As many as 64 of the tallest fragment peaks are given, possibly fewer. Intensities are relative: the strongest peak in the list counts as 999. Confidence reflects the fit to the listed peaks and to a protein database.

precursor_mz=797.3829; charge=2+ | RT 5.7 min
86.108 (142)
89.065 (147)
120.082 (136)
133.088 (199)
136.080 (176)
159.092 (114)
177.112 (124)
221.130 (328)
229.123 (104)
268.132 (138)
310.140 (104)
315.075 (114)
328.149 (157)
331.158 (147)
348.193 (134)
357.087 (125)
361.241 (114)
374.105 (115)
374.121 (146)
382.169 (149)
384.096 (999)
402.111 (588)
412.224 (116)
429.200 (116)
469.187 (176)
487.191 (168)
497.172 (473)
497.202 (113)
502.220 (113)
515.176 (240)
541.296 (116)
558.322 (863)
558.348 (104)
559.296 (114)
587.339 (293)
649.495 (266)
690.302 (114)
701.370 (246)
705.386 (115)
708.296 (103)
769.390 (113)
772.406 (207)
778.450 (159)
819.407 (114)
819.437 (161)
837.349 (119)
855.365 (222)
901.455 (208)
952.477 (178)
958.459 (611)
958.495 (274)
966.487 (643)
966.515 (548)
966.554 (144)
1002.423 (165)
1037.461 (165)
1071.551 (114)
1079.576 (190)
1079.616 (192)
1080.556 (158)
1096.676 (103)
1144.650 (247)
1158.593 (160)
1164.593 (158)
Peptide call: C[Carbamidomethyl]GN[Ammonia-loss]SLIFNFPLNSK 0.75
Fragment annotation:
86.108 (142) <?>
89.065 (147) <?>
120.082 (136) <immonium F>
133.088 (199) <?>
136.080 (176) <?>
159.092 (114) <?>
177.112 (124) <?>
221.130 (328) <?>
229.123 (104) <?>
268.132 (138) <?>
310.140 (104) <?>
315.075 (114) <b3>
328.149 (157) <?>
331.158 (147) <y3-NH3>
348.193 (134) <y3>
357.087 (125) <?>
361.241 (114) <?>
374.105 (115) <?>
374.121 (146) <?>
382.169 (149) <?>
384.096 (999) <b4-H2O>
402.111 (588) <b4>
412.224 (116) <?>
429.200 (116) <?>
469.187 (176) <?>
487.191 (168) <?>
497.172 (473) <b5-H2O>
497.202 (113) <?>
502.220 (113) <?>
515.176 (240) <?>
541.296 (116) <y5-NH3>
558.322 (863) <y5>
558.348 (104) <?>
559.296 (114) <?>
587.339 (293) <?>
649.495 (266) <?>
690.302 (114) <?>
701.370 (246) <?>
705.386 (115) <y6>
708.296 (103) <?>
769.390 (113) <?>
772.406 (207) <?>
778.450 (159) <?>
819.407 (114) <?>
819.437 (161) <y7>
837.349 (119) <?>
855.365 (222) <?>
901.455 (208) <?>
952.477 (178) <?>
958.459 (611) <?>
958.495 (274) <?>
966.487 (643) <?>
966.515 (548) <y8>
966.554 (144) <?>
1002.423 (165) <?>
1037.461 (165) <?>
1071.551 (114) <?>
1079.576 (190) <y9>
1079.616 (192) <?>
1080.556 (158) <?>
1096.676 (103) <?>
1144.650 (247) <?>
1158.593 (160) <?>
1164.593 (158) <?>

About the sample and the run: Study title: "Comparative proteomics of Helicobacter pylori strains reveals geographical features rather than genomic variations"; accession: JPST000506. Conditions of this sample: organism: Helicobacter pylori. Digestion of the proteins employed trypsin.